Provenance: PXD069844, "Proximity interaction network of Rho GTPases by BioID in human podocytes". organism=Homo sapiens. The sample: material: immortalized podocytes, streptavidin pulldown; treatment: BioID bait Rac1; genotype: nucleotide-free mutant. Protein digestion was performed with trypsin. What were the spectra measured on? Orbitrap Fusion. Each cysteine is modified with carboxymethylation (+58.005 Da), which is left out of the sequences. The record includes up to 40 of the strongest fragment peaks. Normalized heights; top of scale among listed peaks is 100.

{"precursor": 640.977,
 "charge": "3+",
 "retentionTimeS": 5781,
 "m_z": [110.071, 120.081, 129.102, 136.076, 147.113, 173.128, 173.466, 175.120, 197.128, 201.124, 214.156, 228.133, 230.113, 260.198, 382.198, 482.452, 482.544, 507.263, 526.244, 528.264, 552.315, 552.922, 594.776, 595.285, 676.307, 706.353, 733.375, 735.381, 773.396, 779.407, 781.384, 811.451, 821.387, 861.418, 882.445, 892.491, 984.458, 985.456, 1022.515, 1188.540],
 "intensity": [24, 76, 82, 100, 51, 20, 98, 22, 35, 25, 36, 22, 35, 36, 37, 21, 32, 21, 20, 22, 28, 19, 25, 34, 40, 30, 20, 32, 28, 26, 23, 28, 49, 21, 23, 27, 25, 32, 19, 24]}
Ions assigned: y1 = 147.11; y5 = 706.35; y6 = 821.39; y7 = 984.46; y9 = 1188.54; y9++ = 594.78; y10++ = 676.31; b6 = 733.38; y1-H2O = 129.10; b5-H2O = 552.32; b7-NH3 = 773.40; a2 = 214.16; F immonium = 120.08; Y immonium = 136.08
Candidates:
#1 QITQVYGFYDECLRK [strong]
PTMs: only the fixed ones; Intensity explained: 45%; Cleavages seen: 6 of 14; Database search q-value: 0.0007; Measured neutral mass: 1919.909 Da; Order taken from the database: Q1-V5, G7-F8, E11-R14